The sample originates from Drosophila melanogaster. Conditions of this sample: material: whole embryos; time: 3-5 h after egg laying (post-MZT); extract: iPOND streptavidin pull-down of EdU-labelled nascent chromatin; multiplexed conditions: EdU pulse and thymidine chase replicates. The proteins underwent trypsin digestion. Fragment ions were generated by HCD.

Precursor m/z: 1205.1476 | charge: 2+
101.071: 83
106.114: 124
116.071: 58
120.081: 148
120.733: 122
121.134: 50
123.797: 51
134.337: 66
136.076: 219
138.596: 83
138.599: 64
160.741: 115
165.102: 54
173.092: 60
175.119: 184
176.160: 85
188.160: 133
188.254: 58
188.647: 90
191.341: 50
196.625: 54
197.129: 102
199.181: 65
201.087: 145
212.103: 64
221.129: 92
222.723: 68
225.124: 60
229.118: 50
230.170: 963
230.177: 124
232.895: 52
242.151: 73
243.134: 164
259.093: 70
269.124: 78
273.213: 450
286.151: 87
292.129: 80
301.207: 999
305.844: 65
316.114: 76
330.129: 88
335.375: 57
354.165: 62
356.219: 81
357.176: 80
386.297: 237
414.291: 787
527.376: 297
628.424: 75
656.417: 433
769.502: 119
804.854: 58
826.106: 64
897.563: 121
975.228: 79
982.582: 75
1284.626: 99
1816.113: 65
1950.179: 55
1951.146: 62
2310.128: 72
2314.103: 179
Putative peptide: [+229.1629]-ALLELQLDAEELYQTFQR, probability 0.90
Molecular formula: C106[13C]4H174N25[15N]O34 | Calculated mass: 2408.2790 Da | Error: +0.7 ppm | Matched intensity: 69% | Protein: Eukaryotic translation elongation factor 2 (eEF2, P13060) | Order not fixed by the main ion series: L7-D8, A9-Q17
Ions assigned: 175.119 y1 | 1284.626 y10 | 301.207 b1 | 414.291 b2 | 527.376 b3 | 656.417 b4 | 769.502 b5 | 897.563 b6 | 286.151 y2-NH3 | 273.213 a1 | 386.297 a2 | 628.424 a4 | 173.092 int(AE-CO) | 201.087 int(AE) | 225.124 int(LE-H2O) | 229.118 int(LD) | 242.151 int(LQ) | 243.134 int(LE) | 259.093 int(EE) | 292.129 int(YQ) | 316.114 int(DAE) | 330.129 int(AEE) | 356.219 int(LLE) | 357.176 int(QLD) | 101.071 Imm-Q | 120.081 Imm-F | 136.076 Imm-Y | 230.170 whole tag